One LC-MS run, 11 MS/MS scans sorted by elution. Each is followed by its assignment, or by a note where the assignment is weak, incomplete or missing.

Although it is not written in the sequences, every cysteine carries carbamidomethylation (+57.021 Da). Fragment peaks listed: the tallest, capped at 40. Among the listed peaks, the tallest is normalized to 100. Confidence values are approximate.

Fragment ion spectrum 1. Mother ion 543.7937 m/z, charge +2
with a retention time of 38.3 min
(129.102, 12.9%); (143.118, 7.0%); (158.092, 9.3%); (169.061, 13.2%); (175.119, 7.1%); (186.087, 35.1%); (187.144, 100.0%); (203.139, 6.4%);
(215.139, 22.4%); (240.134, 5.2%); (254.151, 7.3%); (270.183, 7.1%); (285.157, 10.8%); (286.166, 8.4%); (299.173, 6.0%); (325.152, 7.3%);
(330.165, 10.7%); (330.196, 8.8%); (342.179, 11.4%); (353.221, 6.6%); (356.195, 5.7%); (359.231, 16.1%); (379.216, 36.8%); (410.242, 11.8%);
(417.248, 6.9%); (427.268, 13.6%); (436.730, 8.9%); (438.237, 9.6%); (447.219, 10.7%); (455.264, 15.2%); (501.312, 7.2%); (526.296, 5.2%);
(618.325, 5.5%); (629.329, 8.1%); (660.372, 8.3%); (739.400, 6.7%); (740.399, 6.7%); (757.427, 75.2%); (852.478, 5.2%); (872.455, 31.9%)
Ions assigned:
y5	660.372
y6 +P	757.427
y6++	379.216
y7 +D	872.455
y7++	436.730
b2 +TL	215.139
b3 +D	330.165
y1-H2O	129.102
y6-H2O	739.400
y6-NH3	740.399
a2	187.144
Potential peptides:
#1 TLDPDIREK: 90%
PTMs: none | Precursor error: +1.1 ppm | Share of listed intensity explained: 54% | Organism: Mycobacterium tuberculosis

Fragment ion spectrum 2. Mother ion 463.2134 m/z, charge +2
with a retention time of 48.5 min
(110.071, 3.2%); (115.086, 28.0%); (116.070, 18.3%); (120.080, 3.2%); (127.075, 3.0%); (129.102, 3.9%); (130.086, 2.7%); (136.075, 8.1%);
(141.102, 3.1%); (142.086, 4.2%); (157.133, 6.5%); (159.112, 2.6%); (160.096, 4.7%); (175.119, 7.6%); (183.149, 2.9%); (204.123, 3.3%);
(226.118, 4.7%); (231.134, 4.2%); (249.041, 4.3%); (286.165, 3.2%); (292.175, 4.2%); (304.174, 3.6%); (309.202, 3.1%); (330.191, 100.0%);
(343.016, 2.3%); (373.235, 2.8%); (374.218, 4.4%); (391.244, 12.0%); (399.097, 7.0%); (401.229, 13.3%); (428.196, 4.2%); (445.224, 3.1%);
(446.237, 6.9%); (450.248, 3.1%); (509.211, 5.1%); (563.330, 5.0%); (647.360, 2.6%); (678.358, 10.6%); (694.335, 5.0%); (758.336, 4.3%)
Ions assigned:
y1 +R	175.119
y3 +QF	450.248
y4 +L	563.330
y5 +D	678.358
y2-H2O	304.174
immonium F	120.080
Potential peptides:
#1 SCDLQFR: 90%
PTMs: only the fixed ones | Precursor error: -0.1 ppm | Share of listed intensity explained: 10% | Organism: Mycobacterium tuberculosis

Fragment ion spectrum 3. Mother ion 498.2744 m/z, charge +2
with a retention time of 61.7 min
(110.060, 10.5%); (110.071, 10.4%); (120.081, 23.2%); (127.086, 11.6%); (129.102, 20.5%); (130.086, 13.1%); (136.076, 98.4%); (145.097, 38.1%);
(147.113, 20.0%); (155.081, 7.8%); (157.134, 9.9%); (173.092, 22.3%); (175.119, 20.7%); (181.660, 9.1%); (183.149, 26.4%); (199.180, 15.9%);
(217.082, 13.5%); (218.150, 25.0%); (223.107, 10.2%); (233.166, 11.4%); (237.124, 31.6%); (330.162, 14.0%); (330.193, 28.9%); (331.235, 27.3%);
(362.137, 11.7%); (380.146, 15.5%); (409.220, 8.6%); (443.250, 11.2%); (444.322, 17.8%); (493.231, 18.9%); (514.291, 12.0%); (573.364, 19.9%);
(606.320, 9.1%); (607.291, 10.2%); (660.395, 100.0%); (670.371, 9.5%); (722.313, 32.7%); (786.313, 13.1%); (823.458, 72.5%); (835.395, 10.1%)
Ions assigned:
y1 +K	147.113
y2 +A	218.150
y3 +L	331.235
y4 +L	444.322
y5 +E	573.364
y6 +S	660.395
y7 +Y	823.458
b2 +AT	173.092
y1-H2O	129.102
y1-NH3	130.086
b2-H2O	155.081
a2	145.097
internal SE	217.082
internal YSE-H2O	362.137
internal YSE	380.146
internal SELL	443.250
internal YSEL	493.231
immonium Y	136.076
Potential peptides:
#1 ATYSELLAK: 99%
PTMs: none | Precursor error: +0.7 ppm | Share of listed intensity explained: 62% | Organism: Mycobacterium tuberculosis

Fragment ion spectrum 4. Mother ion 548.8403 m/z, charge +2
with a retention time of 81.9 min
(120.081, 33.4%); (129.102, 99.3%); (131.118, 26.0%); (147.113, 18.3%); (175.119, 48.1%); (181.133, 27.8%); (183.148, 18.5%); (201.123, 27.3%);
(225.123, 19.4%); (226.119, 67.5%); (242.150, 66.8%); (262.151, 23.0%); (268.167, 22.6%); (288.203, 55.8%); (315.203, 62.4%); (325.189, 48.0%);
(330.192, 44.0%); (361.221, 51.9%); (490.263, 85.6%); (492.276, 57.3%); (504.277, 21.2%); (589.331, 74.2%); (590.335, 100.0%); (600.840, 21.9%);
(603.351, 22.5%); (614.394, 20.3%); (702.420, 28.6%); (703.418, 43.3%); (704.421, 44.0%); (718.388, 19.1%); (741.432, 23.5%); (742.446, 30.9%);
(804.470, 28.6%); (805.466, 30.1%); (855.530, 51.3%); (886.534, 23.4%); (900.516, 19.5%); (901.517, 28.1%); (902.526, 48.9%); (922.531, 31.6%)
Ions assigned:
y1 +K	147.113
y3 +PA	315.203
y7	742.446
y8 +L	855.530
b2 +LQ	242.150
y1-H2O	129.102
y2-NH3	201.123
b2-NH3	225.123
Potential peptides:
#1 LQLQVSLPAK: 99%
PTMs: none | Precursor error: +0.8 ppm | Share of listed intensity explained: 23% | Organism: Mycobacterium tuberculosis
Probable co-eluting peptide: KVPQVSTPTLVEVSR, charge 3, m/z 547.32; its peaks: y1 175.119, y2 262.151, y3 361.221, y4 490.263, y5 589.331, y8 900.516

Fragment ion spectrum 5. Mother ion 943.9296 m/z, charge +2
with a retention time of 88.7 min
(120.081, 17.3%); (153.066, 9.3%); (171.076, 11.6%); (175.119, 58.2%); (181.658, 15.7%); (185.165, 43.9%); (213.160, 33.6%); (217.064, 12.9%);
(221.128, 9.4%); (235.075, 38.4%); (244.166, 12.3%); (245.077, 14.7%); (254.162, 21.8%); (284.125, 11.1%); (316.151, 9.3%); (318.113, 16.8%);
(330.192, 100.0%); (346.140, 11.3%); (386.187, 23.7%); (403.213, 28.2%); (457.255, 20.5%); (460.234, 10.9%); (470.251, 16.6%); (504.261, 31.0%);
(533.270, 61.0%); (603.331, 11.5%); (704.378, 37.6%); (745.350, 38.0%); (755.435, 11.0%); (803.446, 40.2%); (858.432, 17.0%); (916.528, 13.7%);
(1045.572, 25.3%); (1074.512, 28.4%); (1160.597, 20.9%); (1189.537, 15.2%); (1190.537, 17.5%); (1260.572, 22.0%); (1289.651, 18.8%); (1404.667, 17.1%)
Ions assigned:
y1 +R	175.119
y3 +PM	403.213
y4 +T	504.261
y5 +V	603.331
y6 +T	704.378
y7 +V	803.446
y8 +I	916.528
y9 +E	1045.572
y10 +D	1160.597
y11 +E	1289.651
y12 +D	1404.667
b2 +M[+15.9949]S	235.075
y3-NH3	386.187
b2-CH4SO	171.076
b2-H2O	217.064
b3-H2O	318.113
internal IV-CO	185.165
internal IV	213.160
internal DE	245.077
immonium F	120.081
Potential peptides:
#1 M[+15.9949]STFDEDEIVTVTPMR: 99%
PTMs: oxidation on M1 | Precursor error: +0.5 ppm | Share of listed intensity explained: 53% | Organism: Mycobacterium tuberculosis

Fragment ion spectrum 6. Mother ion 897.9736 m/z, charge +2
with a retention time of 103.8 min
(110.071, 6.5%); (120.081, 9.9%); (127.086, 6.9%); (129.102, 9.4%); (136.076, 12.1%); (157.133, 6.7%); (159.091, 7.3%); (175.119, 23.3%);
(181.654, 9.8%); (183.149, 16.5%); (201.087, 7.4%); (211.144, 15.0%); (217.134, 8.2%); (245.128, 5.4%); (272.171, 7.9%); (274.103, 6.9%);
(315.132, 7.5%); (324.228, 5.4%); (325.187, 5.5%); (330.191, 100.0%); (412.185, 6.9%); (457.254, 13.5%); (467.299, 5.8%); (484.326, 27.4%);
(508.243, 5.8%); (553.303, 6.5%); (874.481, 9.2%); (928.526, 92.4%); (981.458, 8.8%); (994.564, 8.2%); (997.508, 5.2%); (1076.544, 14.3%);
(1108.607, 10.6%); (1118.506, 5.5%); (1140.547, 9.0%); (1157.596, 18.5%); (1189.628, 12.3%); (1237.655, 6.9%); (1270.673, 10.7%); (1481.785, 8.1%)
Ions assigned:
y1 +R	175.119
y4 +PLV	484.326
y8	928.526
y10 +ND	1157.596
y11 +I	1270.673
b2 +AE	201.087
b3 +N	315.132
b4 +P	412.185
y4-NH3	467.299
b5-NH3	508.243
internal PLI	324.228
internal NPL	325.187
immonium F	120.081
Potential peptides:
#1 AENPLINDPFAEPLVR: 99%
PTMs: none | Precursor error: +0.8 ppm | Share of listed intensity explained: 40% | Organism: Mycobacterium tuberculosis

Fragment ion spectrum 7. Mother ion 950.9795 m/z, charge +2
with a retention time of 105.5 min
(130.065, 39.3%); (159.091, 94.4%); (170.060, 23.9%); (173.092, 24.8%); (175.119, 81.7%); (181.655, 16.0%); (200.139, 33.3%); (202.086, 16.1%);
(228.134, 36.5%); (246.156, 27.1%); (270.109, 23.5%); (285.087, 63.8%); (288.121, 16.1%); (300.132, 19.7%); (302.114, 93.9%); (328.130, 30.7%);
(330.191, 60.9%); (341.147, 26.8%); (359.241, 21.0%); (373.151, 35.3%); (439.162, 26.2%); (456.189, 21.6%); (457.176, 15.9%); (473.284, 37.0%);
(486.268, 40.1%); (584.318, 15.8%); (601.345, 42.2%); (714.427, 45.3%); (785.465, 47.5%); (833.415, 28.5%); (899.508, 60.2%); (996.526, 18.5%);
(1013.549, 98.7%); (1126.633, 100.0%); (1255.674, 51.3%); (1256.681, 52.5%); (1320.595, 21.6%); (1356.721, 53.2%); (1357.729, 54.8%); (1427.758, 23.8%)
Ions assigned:
y1 +R	175.119
y2 +A	246.156
y3 +L	359.241
y4 +N	473.284
y5 +Q	601.345
y6 +L	714.427
y7 +A	785.465
y8 +N	899.508
y9 +N	1013.549
y10 +L	1126.633
y11 +E	1255.674
y12 +T	1356.721
y13 +A	1427.758
b2 +WD	302.114
b3 +A	373.151
y5-NH3	584.318
y9-NH3	996.526
b4-H2O	456.189
internal AT	173.092
internal LN-CO	200.139
internal LN	228.134
internal DAT-H2O	270.109
internal DAT	288.121
internal NNA	300.132
immonium W	159.091
y11 iso1	1256.681
y12 iso1	1357.729
Potential peptides:
#1 WDATATELNNALQNLAR: 99%
PTMs: none | Precursor error: +0.3 ppm | Share of listed intensity explained: 75% | Organism: Mycobacterium tuberculosis

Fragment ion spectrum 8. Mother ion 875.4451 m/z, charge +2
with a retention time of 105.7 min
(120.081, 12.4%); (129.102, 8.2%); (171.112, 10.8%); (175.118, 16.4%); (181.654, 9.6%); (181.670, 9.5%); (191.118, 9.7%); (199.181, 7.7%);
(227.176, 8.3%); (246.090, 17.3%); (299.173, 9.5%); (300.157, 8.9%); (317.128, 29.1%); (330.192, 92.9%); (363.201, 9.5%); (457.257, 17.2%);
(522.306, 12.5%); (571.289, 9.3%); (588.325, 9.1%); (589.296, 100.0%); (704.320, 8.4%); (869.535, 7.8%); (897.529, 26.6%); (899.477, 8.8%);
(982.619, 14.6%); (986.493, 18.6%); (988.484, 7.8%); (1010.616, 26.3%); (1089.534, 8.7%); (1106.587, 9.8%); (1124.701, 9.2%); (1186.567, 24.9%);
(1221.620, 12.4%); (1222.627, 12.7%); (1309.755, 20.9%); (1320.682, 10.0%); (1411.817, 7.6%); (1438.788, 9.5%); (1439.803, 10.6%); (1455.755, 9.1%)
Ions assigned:
y1 +R	175.118
y4 +ALY	522.306
y9	1106.587
y10 +D	1221.620
y11 +V	1320.682
b2 +MN	246.090
b3 +A	317.128
y10 iso1	1222.627
Potential peptides:
#1 MNALVDEQVIDALYR: 99%
PTMs: none | Precursor error: -0.6 ppm | Share of listed intensity explained: 18% | Organism: Mycobacterium tuberculosis

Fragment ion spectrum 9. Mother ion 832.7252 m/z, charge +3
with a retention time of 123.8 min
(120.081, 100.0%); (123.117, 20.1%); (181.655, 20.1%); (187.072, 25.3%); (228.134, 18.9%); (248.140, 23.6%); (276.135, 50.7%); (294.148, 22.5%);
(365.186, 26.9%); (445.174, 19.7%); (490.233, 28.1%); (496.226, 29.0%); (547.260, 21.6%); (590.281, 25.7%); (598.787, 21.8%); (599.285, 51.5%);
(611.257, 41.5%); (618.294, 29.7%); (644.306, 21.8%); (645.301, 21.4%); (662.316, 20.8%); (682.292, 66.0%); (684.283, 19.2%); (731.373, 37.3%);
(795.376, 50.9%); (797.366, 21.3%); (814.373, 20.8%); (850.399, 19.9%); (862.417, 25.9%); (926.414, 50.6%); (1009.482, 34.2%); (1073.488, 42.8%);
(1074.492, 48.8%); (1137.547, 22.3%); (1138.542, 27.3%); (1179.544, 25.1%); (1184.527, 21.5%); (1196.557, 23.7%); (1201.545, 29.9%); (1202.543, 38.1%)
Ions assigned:
y2 +M[+15.9949]K	294.148
y3 +A	365.186
y4 +M	496.226
y5 +D	611.257
y6 +A	682.292
y7 +L	795.376
y8 +M	926.414
y9 +F	1073.488
y10 +Q	1201.545
b2 +QF	276.135
b6	662.316
b8 +ST	850.399
b11 +FQA	1196.557
y6-CH4SO	618.294
y7-CH4SO	731.373
y8-CH4SO	862.417
y10-CH4SO	1137.547
y10-NH3	1184.527
y18-NH3++	1009.482
b4-NH3	445.174
b6-H2O	644.306
b11-NH3	1179.544
a2	248.140
internal GE	187.072
internal VQ	228.134
immonium F	120.081
y9 iso1	1074.492
y10-CH4SO iso1	1138.542
y10 iso1	1202.543
Potential peptides:
#1 QFGESISTFQAVQFMLADMAM[+15.9949]K: 99%
PTMs: oxidation on M21 | Precursor error: +0.1 ppm | Share of listed intensity explained: 79% | Organism: Mycobacterium tuberculosis

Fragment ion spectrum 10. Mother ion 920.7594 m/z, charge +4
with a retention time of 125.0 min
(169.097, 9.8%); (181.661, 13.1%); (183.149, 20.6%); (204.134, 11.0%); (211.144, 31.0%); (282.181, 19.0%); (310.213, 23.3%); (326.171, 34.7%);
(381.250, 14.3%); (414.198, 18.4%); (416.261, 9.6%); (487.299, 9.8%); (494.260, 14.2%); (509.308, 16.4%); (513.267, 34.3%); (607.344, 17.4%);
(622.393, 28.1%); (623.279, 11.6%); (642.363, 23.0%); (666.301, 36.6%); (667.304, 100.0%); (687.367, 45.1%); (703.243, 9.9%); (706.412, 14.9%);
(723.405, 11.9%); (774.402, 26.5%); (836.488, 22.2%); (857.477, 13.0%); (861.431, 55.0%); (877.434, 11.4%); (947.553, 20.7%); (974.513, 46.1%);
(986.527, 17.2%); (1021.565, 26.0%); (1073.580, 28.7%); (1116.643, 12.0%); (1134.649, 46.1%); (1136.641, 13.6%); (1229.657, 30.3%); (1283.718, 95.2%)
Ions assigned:
y2 +GK	204.134
y7	687.367
y8 +S	774.402
y9 +S	861.431
y10 +L	974.513
y11 +V	1073.580
y13 +PL	1283.718
y13++	642.363
b5	414.198
b6 +V	513.267
b8 +PL	723.405
b9 +L	836.488
b11 +GQ	1021.565
b12 +I	1134.649
b12-H2O	1116.643
internal PA	169.097
internal PL-CO	183.149
internal PL	211.144
internal PAL	282.181
internal VPL	310.213
internal PLD	326.171
internal PLLG	381.250
internal PLDPA	494.260
internal PLLGQ	509.308
internal PLDPAL	607.344
internal PLLGQI	622.393
Potential peptides:
#1 AVGADVPLLGQIPLDPALVAAGDSGVPLVLSSPDSAIGK: 90%
PTMs: none | Precursor error: +0.0 ppm | Share of listed intensity explained: 70% | Organism: Mycobacterium tuberculosis

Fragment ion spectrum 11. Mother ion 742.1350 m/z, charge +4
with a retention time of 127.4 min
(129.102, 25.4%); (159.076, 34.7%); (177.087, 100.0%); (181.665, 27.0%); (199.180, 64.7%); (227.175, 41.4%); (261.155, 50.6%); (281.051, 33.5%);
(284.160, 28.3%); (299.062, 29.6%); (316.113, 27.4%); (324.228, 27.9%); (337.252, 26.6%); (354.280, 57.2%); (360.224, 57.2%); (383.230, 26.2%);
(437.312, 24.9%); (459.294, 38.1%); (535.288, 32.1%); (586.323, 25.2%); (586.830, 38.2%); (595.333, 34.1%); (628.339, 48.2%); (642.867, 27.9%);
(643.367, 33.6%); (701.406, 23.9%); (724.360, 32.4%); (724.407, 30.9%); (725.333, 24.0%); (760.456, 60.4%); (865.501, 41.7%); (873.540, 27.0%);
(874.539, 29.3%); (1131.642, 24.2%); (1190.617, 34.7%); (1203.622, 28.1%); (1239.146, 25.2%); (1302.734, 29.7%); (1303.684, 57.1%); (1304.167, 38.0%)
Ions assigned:
y2 +SA	177.087
b2 +IL	227.175
b11++	595.333
b12 +L	1302.734
b13++ +V	701.406
y2-H2O	159.076
b11-H2O++	586.323
b12-H2O++	642.867
b12-NH3++	643.367
a2	199.180
internal DEA	316.113
Potential peptides:
#1 ILTEANHPLVTLVATMDEAADKAAELASA: 60%

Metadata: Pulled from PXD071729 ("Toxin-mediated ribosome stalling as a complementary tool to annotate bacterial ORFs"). Species of origin: Mycobacterium tuberculosis H37Rv. The protease here was trypsin. Instrument = Orbitrap Eclipse.